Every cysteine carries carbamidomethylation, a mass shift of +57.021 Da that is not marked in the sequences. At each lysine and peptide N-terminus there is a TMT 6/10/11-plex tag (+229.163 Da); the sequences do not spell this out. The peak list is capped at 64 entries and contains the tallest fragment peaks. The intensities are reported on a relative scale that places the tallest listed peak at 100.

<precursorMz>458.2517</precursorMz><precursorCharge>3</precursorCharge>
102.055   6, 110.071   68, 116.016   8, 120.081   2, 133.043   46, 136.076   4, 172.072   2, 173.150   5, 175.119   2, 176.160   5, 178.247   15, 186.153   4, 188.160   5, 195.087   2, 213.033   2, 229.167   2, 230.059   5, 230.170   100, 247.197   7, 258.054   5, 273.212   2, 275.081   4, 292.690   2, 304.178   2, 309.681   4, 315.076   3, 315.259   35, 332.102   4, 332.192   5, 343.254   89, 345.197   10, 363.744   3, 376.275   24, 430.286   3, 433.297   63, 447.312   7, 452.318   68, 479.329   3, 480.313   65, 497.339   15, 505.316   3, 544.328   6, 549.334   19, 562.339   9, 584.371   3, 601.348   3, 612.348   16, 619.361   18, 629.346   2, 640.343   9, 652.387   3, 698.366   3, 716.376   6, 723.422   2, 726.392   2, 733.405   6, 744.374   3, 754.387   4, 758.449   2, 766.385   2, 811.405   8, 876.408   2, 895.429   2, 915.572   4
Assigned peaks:
- 102.055: E immonium
- 110.071: H immonium
- 133.043: C(cam) immonium
- 172.072: int NG
- 230.170: whole tag
- 275.081: int CN
- 315.259: a1
- 332.102: int CNG
- 343.254: b1
- 376.275: y1
- 433.297: y2
- 452.318: a2
- 480.313: b2
- 544.328: y3-H2O
- 562.339: y3
- 601.348: y4-H2O
- 612.348: a3
- 619.361: y4
- 640.343: b3
- 716.376: y5-NH3
- 726.392: a4
- 733.405: y5
- 754.387: b4
- 811.405: b5
- 876.408: y6-NH3
Match: LHCNGEGK, confident
Modifications: only the fixed ones; Explained intensity: 79%; Bonds covered: 7 of 7; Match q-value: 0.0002; Taxon: Homo sapiens; Precursor neutral mass: 1371.733 Da; Order not shown by the fragments: none

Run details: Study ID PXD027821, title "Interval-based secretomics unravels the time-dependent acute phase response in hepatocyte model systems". Derived from Homo sapiens. Conditions of this sample: material: secretome (cell culture supernatant). The enzyme used for digestion was trypsin. Acquired on Q Exactive.